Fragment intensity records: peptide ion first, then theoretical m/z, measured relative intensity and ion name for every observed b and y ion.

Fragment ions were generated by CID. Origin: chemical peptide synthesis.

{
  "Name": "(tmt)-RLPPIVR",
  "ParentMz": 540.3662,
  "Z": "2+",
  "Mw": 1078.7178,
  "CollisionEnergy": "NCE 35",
  "mz": [905.613, 694.461, 386.271, 581.377, 175.119, 453.310, 403.776, 806.545, 499.355, 387.271, 347.734, 484.324, 693.461, 274.187, 596.408, 291.192],
  "abundance": [999, 879, 569, 559, 420, 290, 230, 220, 200, 110, 100, 80, 50, 40, 30, 10],
  "assignment": ["b6", "y6", "b1", "y5", "y1", "b6(2+)", "b5(2+)", "b5", "b2", "y3", "y6(2+)", "y4", "b4", "y2", "b3", "y5(2+)"]
}

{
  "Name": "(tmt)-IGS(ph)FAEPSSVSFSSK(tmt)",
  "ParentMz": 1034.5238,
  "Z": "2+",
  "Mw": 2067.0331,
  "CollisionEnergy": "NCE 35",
  "mz": [1154.625, 914.422, 970.541, 784.440, 1501.774, 1283.668, 785.380, 1354.705, 834.890, 883.509, 376.276, 697.408, 1284.607, 550.340, 400.276, 343.254, 463.308, 1011.475, 1057.573, 863.400, 714.343, 751.390, 1185.539, 1371.640, 1692.772, 1725.793],
  "abundance": [999, 470, 240, 190, 160, 140, 120, 100, 80, 70, 60, 60, 60, 50, 40, 30, 30, 30, 30, 20, 10, 10, 10, 10, 10, 10],
  "assignment": ["y9", "b6", "y7", "y5", "y12", "y10", "b5", "y11", "y13(2+)", "y6", "y1", "y4", "b10", "y3", "b2", "b1", "y2", "b7", "y8", "y14(2+)", "b4", "y12(2+)", "b9", "b11", "b14", "y14"]
}

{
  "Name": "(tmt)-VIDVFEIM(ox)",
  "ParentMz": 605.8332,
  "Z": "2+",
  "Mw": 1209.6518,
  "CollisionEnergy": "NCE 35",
  "mz": [1045.613, 932.529, 279.137, 803.486, 656.418, 555.248, 408.180, 442.323, 557.350, 769.344, 329.239, 654.317],
  "abundance": [999, 909, 410, 290, 190, 110, 90, 40, 30, 20, 10, 10],
  "assignment": ["b7", "b6", "y2", "b5", "b4", "y4", "y3", "b2", "b3", "y6", "b1", "y5"]
}

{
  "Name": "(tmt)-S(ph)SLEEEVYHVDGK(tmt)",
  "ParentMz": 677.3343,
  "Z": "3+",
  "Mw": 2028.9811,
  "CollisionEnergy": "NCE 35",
  "mz": [548.324, 647.393, 692.305, 433.297, 741.839, 784.451, 392.729, 1246.544, 1083.481, 984.412, 799.353, 474.261, 817.417, 376.276, 523.795, 652.838, 855.370, 726.327, 588.317, 597.285, 947.515, 717.359, 397.169, 484.201, 773.901, 827.864],
  "abundance": [999, 689, 629, 579, 420, 270, 220, 220, 190, 180, 170, 130, 130, 120, 120, 120, 120, 100, 90, 70, 70, 40, 30, 20, 20, 20],
  "assignment": ["y3", "y4", "b9(2+)", "y2", "b10(2+)", "y5", "y5(2+)", "b8", "b7", "b6", "b11(2+)", "y6(2+)", "y12(2+)", "y1", "y7(2+)", "y9(2+)", "b5", "b4", "y8(2+)", "b3", "y6", "y10(2+)", "b1", "b2", "y11(2+)", "b12(2+)"]
}

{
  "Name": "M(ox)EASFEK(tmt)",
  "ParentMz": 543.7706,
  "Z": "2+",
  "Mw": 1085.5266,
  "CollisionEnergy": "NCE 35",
  "mz": [376.276, 505.318, 739.419, 348.122, 652.387, 277.085, 810.456, 435.154, 582.223, 711.265, 470.253, 405.732, 370.213],
  "abundance": [999, 939, 729, 609, 500, 470, 340, 280, 100, 100, 80, 60, 50],
  "assignment": ["y1", "y2", "y4", "b3", "y3", "b2", "y5", "b4", "b5", "b6", "y6(2+)", "y5(2+)", "y4(2+)"]
}

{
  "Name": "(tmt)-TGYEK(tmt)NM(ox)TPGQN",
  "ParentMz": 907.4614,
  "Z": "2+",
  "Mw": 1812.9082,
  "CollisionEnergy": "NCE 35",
  "mz": [841.435, 700.368, 415.194, 1399.729, 777.320, 1151.646, 551.303, 516.241, 576.327, 680.345, 1037.603, 748.895, 1134.578, 663.277, 1298.682, 649.844, 742.356, 331.218, 388.239, 632.314, 1483.705, 1263.620],
  "abundance": [999, 500, 330, 330, 280, 280, 170, 160, 160, 160, 150, 110, 110, 100, 100, 70, 70, 60, 40, 40, 40, 20],
  "assignment": ["b11(2+)", "b8(2+)", "y4", "b8", "y7", "b6", "b3", "y5", "b6(2+)", "b4", "b5", "b9(2+)", "y8", "y6", "b7", "b7(2+)", "y11(2+)", "b1", "b2", "y9(2+)", "y11", "y9"]
}

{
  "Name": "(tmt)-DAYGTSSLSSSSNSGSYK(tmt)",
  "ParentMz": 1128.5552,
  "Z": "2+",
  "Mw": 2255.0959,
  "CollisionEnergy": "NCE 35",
  "mz": [376.276, 1111.547, 1232.596, 1024.515, 971.500, 1677.813, 579.298, 911.431, 1145.564, 737.367, 1058.532, 1519.744, 1840.876, 1911.913, 770.425, 1432.712, 683.393, 1345.680, 416.234, 824.399, 884.468, 345.197, 539.339, 636.319, 1620.791, 626.371, 956.460, 1486.686, 1717.771, 1198.579, 1285.611, 1573.718, 1630.739, 1880.835, 810.899, 1372.643, 673.344, 760.375],
  "abundance": [999, 696, 696, 424, 394, 394, 363, 363, 333, 303, 303, 303, 272, 272, 242, 242, 212, 212, 182, 182, 182, 151, 151, 151, 151, 121, 121, 121, 121, 91, 91, 91, 91, 91, 61, 61, 30, 30],
  "assignment": ["y1", "b9", "y10", "b8", "y7", "y15", "b3", "b7", "y9", "b5", "y8", "y13", "y16", "y17", "y5", "y12", "y4", "y11", "b2", "b6", "y6", "b1", "y2", "b4", "y14", "y3", "y17(2+)", "b13", "b16", "b10", "b11", "b14", "b15", "b17", "y14(2+)", "b12", "y11(2+)", "y13(2+)"]
}

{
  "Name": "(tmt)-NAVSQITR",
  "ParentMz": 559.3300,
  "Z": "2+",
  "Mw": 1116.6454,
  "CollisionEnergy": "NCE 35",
  "mz": [729.409, 514.319, 842.493, 415.250, 943.541, 774.447, 344.213, 703.410, 604.341, 175.119, 259.158, 601.351, 387.727, 517.309, 389.251, 276.167],
  "abundance": [999, 799, 679, 619, 589, 539, 490, 460, 410, 340, 250, 240, 170, 120, 90, 70],
  "assignment": ["b5", "b3", "b6", "b2", "b7", "y7", "b1", "y6", "y5", "y1", "y4(2+)", "b4", "y7(2+)", "y4", "y3", "y2"]
}

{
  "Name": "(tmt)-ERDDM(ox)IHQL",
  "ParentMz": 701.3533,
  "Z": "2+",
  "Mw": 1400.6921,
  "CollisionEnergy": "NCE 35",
  "mz": [635.806, 571.777, 630.341, 745.368, 657.339, 772.366, 397.219, 1005.487, 1142.546],
  "abundance": [999, 799, 599, 599, 400, 300, 200, 200, 200],
  "assignment": ["b8(2+)", "b7(2+)", "b3", "b4", "y5", "y6", "y3", "b6", "b7"]
}

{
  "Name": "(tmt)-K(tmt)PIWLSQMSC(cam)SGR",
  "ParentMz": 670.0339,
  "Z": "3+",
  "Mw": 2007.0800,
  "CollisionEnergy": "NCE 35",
  "mz": [548.868, 912.366, 492.326, 656.413, 399.286, 587.428, 592.384, 566.235, 1025.450, 697.276, 1183.760, 294.218, 765.449, 721.933, 917.491, 1421.666, 825.334, 1211.530, 349.141, 479.203, 797.565, 888.981, 606.268, 342.744, 983.644, 711.337, 845.465, 1096.728, 413.171, 319.172, 283.621, 513.229, 662.810, 232.140],
  "abundance": [999, 901, 792, 536, 402, 402, 390, 378, 353, 317, 280, 244, 231, 219, 219, 219, 207, 207, 195, 158, 134, 134, 110, 73, 73, 61, 61, 61, 49, 37, 24, 24, 24, 12],
  "assignment": ["b5(2+)", "y8", "b4(2+)", "b7(2+)", "b3(2+)", "b1", "b6(2+)", "y5", "y9", "y6", "b6", "b1(2+)", "b9(2+)", "b8(2+)", "b12(2+)", "y12", "y7", "y10", "y6(2+)", "y4", "b3", "b11(2+)", "y10(2+)", "b2(2+)", "b4", "y12(2+)", "b10(2+)", "b5", "y7(2+)", "y3", "y5(2+)", "y9(2+)", "y11(2+)", "y2"]
}

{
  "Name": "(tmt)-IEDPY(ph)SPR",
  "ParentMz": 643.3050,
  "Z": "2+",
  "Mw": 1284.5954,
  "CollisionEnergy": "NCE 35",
  "mz": [587.324, 699.286, 472.297, 343.254, 814.313, 272.172, 602.233, 927.406, 1014.438, 943.356],
  "abundance": [999, 999, 70, 40, 40, 20, 20, 20, 20, 10],
  "assignment": ["b3", "y5", "b2", "b1", "y6", "y2", "y4", "b5", "b6", "y7"]
}